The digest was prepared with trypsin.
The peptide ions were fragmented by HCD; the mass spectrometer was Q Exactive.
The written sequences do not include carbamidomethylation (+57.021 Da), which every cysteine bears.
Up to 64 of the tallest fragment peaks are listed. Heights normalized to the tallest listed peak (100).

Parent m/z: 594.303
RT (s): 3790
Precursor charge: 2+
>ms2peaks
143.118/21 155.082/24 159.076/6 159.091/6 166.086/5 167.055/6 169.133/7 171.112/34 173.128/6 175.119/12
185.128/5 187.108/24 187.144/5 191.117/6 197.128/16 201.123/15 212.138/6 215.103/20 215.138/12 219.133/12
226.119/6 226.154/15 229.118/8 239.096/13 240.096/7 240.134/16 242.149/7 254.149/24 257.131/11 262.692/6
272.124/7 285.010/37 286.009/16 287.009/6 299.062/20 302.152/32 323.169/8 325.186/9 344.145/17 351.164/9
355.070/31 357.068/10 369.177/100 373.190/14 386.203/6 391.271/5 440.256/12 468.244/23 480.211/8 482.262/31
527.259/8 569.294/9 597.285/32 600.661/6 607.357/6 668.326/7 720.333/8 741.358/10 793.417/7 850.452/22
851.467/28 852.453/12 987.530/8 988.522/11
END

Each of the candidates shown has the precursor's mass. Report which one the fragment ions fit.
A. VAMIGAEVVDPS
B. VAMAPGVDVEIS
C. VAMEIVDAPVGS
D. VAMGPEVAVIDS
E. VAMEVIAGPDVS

Choose B, VAMAPGVDVEIS.

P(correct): 99%
What each peak is: 143.118 a2, 171.112 b2, 201.123 y2-H2O, 219.133 y2, 302.152 b3, 373.190 b4, 527.259 b6, 741.358 b8